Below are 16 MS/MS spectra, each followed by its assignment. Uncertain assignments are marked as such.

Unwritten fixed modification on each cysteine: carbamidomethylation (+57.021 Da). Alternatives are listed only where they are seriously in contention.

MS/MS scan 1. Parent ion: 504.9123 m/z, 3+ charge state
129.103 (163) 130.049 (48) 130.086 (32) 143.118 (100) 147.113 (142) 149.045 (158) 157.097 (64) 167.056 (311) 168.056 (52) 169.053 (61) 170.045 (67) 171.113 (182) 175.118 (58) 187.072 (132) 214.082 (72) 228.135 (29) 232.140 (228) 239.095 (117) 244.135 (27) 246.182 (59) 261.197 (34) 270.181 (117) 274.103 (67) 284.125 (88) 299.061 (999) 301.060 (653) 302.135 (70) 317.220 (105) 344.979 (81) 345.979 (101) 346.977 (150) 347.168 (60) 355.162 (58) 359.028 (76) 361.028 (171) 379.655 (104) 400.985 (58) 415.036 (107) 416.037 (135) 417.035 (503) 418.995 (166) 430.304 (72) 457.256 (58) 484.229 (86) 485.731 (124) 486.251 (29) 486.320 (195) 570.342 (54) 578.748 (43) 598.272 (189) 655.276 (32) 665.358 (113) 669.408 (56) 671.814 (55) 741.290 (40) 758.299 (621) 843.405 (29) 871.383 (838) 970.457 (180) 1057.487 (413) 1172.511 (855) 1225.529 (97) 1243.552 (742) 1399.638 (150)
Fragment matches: 129.103 (int GV-CO), 143.118 (a2), 157.097 (int GV), 171.113 (b2), 175.118 (y1), 187.072 (int AN[+0.9840]), 228.135 (int GVA), 232.140 (y2), 270.181 (b3), 274.103 (int AN[+0.9840]S), 284.125 (int N[+0.9840]SV-H2O), 302.135 (int N[+0.9840]SV), 347.168 (y3), 379.655 (y6++), 484.229 (y4), 485.731 (y8++), 598.272 (y5), 671.814 (y12++), 758.299 (y6), 871.383 (y7), 970.457 (y8), 1057.487 (y9), 1172.511 (y10), 1225.529 (y11-H2O), 1243.552 (y11), 1399.638 (y13)
Suggested sequence: LGVAN[+0.9840]SVLCNHDGR (99%)
Share of listed intensity explained: 52%
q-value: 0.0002
Residues whose order the peaks leave open: none

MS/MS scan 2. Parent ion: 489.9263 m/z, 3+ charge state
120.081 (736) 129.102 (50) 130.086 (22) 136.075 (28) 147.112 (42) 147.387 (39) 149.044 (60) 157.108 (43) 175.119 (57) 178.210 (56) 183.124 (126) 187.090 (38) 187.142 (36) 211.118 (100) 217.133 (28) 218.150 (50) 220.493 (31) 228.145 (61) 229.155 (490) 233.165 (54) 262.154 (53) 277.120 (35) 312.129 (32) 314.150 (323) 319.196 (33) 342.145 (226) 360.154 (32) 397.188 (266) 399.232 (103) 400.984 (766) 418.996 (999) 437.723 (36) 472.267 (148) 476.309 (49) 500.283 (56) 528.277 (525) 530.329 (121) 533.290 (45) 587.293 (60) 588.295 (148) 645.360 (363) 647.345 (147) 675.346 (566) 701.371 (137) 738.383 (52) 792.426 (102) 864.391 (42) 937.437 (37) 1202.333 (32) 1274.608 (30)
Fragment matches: 120.081 (F immonium), 129.102 (y1-H2O), 130.086 (y1-NH3), 147.112 (y1), 218.150 (y2), 399.232 (b3), 500.283 (a4), 528.277 (b4), 530.329 (y5), 645.360 (y6), 675.346 (b5), 792.426 (y7), 937.437 (b7)
Suggested sequence: RLEEFFDAQLAK picked at isotope +1 (99%)
Share of listed intensity explained: 36%
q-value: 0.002
Residues whose order the peaks leave open: R1-E3, A8-L10

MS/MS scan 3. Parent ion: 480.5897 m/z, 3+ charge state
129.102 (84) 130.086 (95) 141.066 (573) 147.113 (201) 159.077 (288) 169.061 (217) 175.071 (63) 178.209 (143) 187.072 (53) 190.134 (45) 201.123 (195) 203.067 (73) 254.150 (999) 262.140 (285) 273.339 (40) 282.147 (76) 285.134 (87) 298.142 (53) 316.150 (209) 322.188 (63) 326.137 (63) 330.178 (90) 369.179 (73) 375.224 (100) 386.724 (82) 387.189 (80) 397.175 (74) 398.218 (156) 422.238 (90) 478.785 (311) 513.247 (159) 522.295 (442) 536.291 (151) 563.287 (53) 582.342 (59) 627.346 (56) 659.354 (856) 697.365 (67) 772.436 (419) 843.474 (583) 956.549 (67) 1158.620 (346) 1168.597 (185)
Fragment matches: 129.102 (y1-H2O), 130.086 (y1-NH3), 141.066 (a2), 147.113 (y1), 169.061 (b2), 175.071 (int SD-CO), 201.123 (int LS), 203.067 (int SD), 254.150 (a3), 262.140 (y2), 282.147 (b3), 285.134 (int HF), 298.142 (int LSD-H2O), 316.150 (int LSD), 322.188 (int AIH), 330.178 (y5++), 369.179 (b4), 375.224 (y3), 386.724 (y6++), 387.189 (int ALSD), 398.218 (int IHF), 422.238 (y7++), 478.785 (y8++), 513.247 (int HFLD), 522.295 (y4), 536.291 (y9++), 627.346 (y11-H2O++), 659.354 (y5), 772.436 (y6), 843.474 (y7), 956.549 (y8), 1158.620 (y10)
Suggested sequence: D[-18.0106]ALSDLAIHFLDK (65%) / DALSD[-18.0106]LAIHFLDK (10%) / DALS[-18.0106]DLAIHFLDK (5%)

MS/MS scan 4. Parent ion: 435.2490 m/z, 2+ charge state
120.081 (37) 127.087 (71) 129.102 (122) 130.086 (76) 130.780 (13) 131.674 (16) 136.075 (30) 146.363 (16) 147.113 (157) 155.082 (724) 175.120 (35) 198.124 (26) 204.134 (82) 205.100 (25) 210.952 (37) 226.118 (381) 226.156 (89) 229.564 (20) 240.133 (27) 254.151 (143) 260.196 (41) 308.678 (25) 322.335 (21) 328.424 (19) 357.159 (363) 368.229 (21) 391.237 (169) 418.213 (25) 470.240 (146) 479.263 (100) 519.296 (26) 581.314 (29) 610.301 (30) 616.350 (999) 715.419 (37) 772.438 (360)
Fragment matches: 127.087 (a2), 129.102 (y1-H2O), 130.086 (y1-NH3), 147.113 (y1), 155.082 (b2), 198.124 (int PQ-CO), 226.118 (int PQ), 226.156 (a3), 254.151 (b3), 260.196 (y2), 308.678 (y5++), 357.159 (int PQM), 391.237 (y3), 470.240 (int PQML), 479.263 (b5), 519.296 (y4), 610.301 (b6), 616.350 (y5), 715.419 (y6), 772.438 (y7)
Suggested sequence: PGVPQMLK (99%)
Share of listed intensity explained: 90%
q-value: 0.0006
Residues whose order the peaks leave open: none

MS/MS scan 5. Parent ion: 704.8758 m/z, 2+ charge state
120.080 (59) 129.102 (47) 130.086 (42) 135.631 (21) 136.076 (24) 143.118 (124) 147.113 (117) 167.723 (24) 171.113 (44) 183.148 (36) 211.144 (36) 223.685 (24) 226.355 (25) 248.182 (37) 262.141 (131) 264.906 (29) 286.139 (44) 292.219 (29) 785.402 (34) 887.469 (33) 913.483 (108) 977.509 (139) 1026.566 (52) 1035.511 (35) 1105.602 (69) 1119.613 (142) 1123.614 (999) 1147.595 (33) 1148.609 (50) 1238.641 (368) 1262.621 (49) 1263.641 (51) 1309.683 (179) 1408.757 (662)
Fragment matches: none
Suggested sequence: unassigned

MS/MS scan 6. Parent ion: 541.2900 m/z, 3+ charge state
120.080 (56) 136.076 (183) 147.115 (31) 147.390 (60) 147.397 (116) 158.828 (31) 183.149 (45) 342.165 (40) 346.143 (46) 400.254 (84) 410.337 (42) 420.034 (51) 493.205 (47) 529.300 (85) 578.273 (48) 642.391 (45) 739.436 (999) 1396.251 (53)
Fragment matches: 120.080 (F immonium), 136.076 (Y immonium), 147.115 (y1), 400.254 (y4), 529.300 (y5), 642.391 (y6), 739.436 (y7)
Suggested sequence: IESFEYLPLEGPVK picked at isotope +1 (90%)
Share of listed intensity explained: 72%
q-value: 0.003
Residues whose order the peaks leave open: I1-L7, G11-V13

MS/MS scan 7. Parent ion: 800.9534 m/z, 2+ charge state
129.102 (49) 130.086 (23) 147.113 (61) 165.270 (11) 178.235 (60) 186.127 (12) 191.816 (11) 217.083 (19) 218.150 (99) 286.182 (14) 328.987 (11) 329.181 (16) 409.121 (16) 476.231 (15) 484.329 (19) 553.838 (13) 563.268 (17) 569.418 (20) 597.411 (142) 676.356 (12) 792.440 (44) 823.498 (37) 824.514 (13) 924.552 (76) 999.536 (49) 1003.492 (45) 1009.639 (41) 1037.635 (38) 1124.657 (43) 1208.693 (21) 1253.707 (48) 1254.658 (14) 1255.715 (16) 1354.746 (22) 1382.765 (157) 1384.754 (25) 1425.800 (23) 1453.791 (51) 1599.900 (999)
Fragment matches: 129.102 (y1-H2O), 130.086 (y1-NH3), 147.113 (y1), 218.150 (y2), 329.181 (y3-H2O), 476.231 (y4), 484.329 (b4), 553.838 (b10-H2O++), 563.268 (y5), 569.418 (a5), 597.411 (b5), 676.356 (y6), 823.498 (b7), 924.552 (b8), 1003.492 (y9), 1009.639 (a9), 1037.635 (b9), 1124.657 (b10), 1253.707 (b11), 1382.765 (b12), 1425.800 (y13-H2O), 1453.791 (b13), 1599.900 (parent)
Suggested sequence: RITLLPETISEEAK picked at isotope +1 (99%)
Share of listed intensity explained: 85%
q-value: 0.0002
Residues whose order the peaks leave open: R1-L4, P6-E7

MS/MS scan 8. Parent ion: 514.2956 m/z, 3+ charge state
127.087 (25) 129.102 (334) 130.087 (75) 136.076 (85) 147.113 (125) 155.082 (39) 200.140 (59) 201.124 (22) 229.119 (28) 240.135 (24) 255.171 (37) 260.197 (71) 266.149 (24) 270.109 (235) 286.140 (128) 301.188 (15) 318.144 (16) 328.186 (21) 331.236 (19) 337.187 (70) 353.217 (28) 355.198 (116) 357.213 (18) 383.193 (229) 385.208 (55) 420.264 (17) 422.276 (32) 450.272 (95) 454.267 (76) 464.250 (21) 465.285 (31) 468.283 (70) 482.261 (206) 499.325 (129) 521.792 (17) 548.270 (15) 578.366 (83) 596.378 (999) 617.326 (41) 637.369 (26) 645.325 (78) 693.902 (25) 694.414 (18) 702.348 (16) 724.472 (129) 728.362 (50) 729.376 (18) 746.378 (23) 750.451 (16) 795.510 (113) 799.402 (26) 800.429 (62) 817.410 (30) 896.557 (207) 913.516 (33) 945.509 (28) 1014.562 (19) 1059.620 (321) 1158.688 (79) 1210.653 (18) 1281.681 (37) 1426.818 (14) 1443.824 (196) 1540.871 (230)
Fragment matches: 127.087 (a2), 129.102 (y1-H2O), 130.087 (y1-NH3), 136.076 (Y immonium), 147.113 (y1), 155.082 (b2), 200.140 (int AK), 201.124 (int DL-CO), 229.119 (int DL), 240.135 (int PAA), 260.197 (y2), 266.149 (int PPA), 270.109 (b3), 286.140 (int GDL), 301.188 (int TAK), 328.186 (int DLV), 331.236 (y3), 337.187 (int PPAA), 353.217 (int PAAL), 355.198 (a4), 383.193 (b4), 385.208 (int GDLV), 450.272 (int PPAAL), 454.267 (a5), 464.250 (b5-H2O), 482.261 (b5), 499.325 (y5), 596.378 (y6), 617.326 (a6), 645.325 (b6), 693.902 (y13++), 724.472 (y7), 728.362 (b7-H2O), 746.378 (b7), 795.510 (y8), 799.402 (b8-H2O), 817.410 (b8), 896.557 (y9), 945.509 (b9), 1059.620 (y10), 1158.688 (y11), 1210.653 (b12), 1281.681 (b13), 1443.824 (y14), 1540.871 (parent)
Suggested sequence: PGDLVYTAKPPAALK (99%)
Share of listed intensity explained: 90%
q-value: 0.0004
Residues whose order the peaks leave open: P11-A12

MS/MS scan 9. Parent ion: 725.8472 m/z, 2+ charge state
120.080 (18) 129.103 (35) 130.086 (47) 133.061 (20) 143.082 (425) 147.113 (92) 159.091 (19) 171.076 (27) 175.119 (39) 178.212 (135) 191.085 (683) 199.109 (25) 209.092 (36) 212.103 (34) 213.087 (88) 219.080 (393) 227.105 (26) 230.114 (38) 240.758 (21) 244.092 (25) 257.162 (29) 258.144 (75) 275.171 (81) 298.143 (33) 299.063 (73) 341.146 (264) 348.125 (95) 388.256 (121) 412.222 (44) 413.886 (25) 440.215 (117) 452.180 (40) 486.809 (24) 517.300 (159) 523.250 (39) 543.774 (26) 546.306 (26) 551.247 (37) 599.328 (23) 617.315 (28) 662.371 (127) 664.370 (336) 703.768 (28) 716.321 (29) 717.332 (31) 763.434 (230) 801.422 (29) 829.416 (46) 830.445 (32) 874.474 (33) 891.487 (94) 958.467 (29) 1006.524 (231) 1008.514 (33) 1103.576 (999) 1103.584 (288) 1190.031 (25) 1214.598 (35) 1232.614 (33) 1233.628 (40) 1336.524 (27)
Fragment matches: 120.080 (F immonium), 129.103 (y1-H2O), 130.086 (y1-NH3), 147.113 (y1), 191.085 (a2), 199.109 (int EP-CO), 209.092 (int EP-H2O), 213.087 (int PD), 219.080 (b2), 227.105 (int EP), 244.092 (int DQ), 257.162 (y2-H2O), 258.144 (y2-NH3), 275.171 (y2), 341.146 (int PDQ), 348.125 (b3), 388.256 (y3), 440.215 (int PDQV), 517.300 (y4), 543.774 (y9-NH3++), 664.370 (y5), 717.332 (parent-NH3++), 763.434 (y6), 874.474 (y7-NH3), 891.487 (y7), 1006.524 (y8), 1103.576 (y9), 1214.598 (y10-H2O), 1232.614 (y10)
Suggested sequence: SMEPDQVFELQK (99%)
Share of listed intensity explained: 70%
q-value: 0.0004
Residues whose order the peaks leave open: S1-M2

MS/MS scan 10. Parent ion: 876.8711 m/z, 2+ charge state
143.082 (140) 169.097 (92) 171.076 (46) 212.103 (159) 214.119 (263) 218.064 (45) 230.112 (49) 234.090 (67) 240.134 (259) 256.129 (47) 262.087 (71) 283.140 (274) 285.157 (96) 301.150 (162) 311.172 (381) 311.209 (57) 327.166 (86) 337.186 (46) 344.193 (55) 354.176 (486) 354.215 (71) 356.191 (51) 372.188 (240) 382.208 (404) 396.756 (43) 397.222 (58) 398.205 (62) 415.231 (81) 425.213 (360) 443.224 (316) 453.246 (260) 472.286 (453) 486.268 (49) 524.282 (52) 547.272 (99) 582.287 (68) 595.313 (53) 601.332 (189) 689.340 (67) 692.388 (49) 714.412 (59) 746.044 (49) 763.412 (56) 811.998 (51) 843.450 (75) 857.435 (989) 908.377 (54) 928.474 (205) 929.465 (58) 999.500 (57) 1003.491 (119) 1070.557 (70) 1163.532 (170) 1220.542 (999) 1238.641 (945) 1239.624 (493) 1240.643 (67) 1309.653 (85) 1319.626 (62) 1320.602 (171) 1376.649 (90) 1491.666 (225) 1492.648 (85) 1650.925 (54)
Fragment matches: 214.119 (int GVG), 234.090 (a2), 262.087 (b2), 472.286 (y4), 601.332 (y5), 714.412 (y6), 843.450 (y7), 1003.491 (y8), 1163.532 (y9), 1220.542 (y10), 1319.626 (y11), 1376.649 (y12), 1491.666 (y13)
Suggested sequence: CTN[+0.9840]GVGCCEIEPLSR (90%)
Share of listed intensity explained: 25%
Residues whose order the peaks leave open: C1-T2, P12-R15

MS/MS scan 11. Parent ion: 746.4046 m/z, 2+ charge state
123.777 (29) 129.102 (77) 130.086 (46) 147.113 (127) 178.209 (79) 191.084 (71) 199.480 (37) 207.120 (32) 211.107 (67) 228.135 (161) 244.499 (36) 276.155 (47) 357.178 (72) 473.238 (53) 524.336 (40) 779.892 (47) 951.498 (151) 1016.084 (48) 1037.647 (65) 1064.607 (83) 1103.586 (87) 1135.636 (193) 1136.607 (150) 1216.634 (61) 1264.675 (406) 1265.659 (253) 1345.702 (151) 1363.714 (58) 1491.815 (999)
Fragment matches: 129.102 (y1-H2O), 130.086 (y1-NH3), 147.113 (y1), 211.107 (b2-NH3), 228.135 (b2), 276.155 (y2), 357.178 (b3), 951.498 (y8), 1064.607 (y9), 1103.586 (b10), 1135.636 (y10), 1264.675 (y11), 1345.702 (b12), 1491.815 (parent)
Suggested sequence: VQEAIDQLLALEK with a sodium ion in place of a proton (+21.982 Da); the site is not settled (90%)

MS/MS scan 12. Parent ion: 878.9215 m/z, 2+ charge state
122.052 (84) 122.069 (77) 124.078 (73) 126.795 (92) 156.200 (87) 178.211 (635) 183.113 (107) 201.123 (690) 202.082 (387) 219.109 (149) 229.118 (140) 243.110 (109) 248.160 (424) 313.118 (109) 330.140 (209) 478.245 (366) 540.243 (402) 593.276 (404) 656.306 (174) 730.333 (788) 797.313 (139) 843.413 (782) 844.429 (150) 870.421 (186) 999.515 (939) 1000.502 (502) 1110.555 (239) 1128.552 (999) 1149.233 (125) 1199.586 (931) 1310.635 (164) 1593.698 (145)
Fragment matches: 201.123 (a2), 202.082 (int SN), 229.118 (b2), 243.110 (int NQ), 248.160 (y2), 330.140 (int SNQ), 478.245 (y4), 540.243 (b5-H2O), 593.276 (y5), 730.333 (y6), 843.413 (y7), 999.515 (y9), 1110.555 (y10-H2O), 1128.552 (y10), 1199.586 (y11), 1310.635 (y12-NH3), 1593.698 (b15-NH3)
Suggested sequence: EVSNQAEGVLHDTETK (99%)
Share of listed intensity explained: 75%
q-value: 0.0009
Residues whose order the peaks leave open: E1-V2, S3-Q5, G8-V9, T13-E14, T15-K16

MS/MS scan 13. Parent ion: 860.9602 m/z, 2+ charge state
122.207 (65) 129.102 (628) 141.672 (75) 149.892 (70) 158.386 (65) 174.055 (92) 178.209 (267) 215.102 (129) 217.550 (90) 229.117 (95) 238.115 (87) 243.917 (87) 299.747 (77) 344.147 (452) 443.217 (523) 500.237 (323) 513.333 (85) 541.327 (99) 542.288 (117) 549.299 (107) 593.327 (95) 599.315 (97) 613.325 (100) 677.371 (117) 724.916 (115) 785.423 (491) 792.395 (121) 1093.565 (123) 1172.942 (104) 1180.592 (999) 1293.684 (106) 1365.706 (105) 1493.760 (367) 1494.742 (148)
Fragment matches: 129.102 (y1-H2O), 541.327 (b5), 549.299 (y4), 613.325 (b12-H2O++), 677.371 (y5), 792.395 (y6), 1093.565 (y9), 1180.592 (y10), 1293.684 (y11), 1493.760 (y13)
Suggested sequence: KVEALSSTLDQAW[+31.9898]LK (85%)
Share of listed intensity explained: 42%
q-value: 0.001
Residues whose order the peaks leave open: K1-V2, E3-A4, S7-L9, A12-K15

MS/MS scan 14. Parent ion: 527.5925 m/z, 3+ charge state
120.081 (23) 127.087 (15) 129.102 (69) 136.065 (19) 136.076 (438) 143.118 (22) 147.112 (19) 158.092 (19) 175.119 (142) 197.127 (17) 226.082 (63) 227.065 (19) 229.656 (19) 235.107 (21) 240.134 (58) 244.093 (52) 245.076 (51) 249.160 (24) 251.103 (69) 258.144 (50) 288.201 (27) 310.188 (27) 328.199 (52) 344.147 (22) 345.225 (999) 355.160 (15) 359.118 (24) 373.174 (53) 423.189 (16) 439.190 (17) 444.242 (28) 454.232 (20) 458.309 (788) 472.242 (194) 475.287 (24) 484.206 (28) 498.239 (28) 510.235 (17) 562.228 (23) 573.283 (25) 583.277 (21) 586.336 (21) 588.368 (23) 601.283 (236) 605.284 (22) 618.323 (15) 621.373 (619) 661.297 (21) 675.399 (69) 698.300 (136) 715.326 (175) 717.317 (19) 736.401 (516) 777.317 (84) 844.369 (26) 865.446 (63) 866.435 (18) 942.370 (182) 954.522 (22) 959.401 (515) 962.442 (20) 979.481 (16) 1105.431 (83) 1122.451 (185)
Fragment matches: 136.076 (Y immonium), 158.092 (y1-NH3), 175.119 (y1), 226.082 (int EN-H2O), 227.065 (int ED-H2O), 229.656 (y4++), 240.134 (b2-H2O), 244.093 (int EN), 245.076 (int ED), 258.144 (b2), 288.201 (y2), 328.199 (y3-NH3), 344.147 (int EDV), 345.225 (y3), 355.160 (b3-H2O), 359.118 (int NED), 373.174 (b3), 444.242 (a4), 454.232 (b4-H2O), 458.309 (y4), 472.242 (b4), 583.277 (b5-H2O), 601.283 (b5), 621.373 (y5), 698.300 (b6-NH3), 715.326 (b6), 717.317 (y12-H2O++), 736.401 (y6), 844.369 (b7), 865.446 (y7), 942.370 (b8-NH3), 959.401 (b8), 962.442 (y8-NH3), 979.481 (y8), 1105.431 (b9-NH3), 1122.451 (b9)
Suggested sequence: KEDVENEDYLGIR picked at isotope +1 (99%)
Share of listed intensity explained: 88%
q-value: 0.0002
Residues whose order the peaks leave open: K1-E2

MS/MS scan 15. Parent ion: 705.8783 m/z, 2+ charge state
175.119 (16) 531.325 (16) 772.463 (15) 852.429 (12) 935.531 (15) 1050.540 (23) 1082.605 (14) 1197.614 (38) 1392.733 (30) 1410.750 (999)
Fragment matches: 175.119 (y1), 531.325 (y5), 772.463 (y7), 935.531 (y8), 1050.540 (b9), 1082.605 (y9), 1197.614 (y10), 1410.750 (parent)
Suggested sequence: GRDFYQILGVSR (90%)
Share of listed intensity explained: 96%
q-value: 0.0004
Residues whose order the peaks leave open: G1-R2, Q6-I7, L8-G9, V10-S11

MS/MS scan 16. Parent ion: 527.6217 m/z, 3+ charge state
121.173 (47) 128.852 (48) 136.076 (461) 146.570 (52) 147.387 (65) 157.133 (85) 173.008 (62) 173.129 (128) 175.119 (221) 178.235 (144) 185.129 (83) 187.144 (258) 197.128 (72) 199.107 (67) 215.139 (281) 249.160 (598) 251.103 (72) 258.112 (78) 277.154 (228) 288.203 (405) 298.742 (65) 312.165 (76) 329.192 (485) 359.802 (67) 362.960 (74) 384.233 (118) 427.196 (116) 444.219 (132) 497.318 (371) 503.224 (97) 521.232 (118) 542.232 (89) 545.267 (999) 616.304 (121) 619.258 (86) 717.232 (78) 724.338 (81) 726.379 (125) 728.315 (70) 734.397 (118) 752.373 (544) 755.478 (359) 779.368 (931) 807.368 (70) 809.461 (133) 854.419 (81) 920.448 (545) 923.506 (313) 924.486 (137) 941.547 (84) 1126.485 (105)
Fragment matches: 175.119 (y1), 249.160 (b4++), 312.165 (y3-NH3), 329.192 (y3), 384.233 (b3), 427.196 (y4-NH3), 444.219 (y4), 497.318 (b4), 545.267 (y5), 809.461 (b7), 923.506 (b8)
Suggested sequence: INRIPTNNLTN[+0.9840]GPR (99%)
Share of listed intensity explained: 35%
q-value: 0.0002
Residues whose order the peaks leave open: I1-R3, P5-N7, G12-P13

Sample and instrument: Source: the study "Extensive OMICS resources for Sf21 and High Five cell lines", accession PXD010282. The study covers Spodoptera frugiperda and Trichoplusia ni. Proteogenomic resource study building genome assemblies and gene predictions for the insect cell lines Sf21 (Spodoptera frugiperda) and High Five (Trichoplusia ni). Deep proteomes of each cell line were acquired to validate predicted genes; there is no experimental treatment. Digestion protease: trypsin. Multiply charged fragments may be listed at their singly charged m/z, since the data were charge-deconvoluted.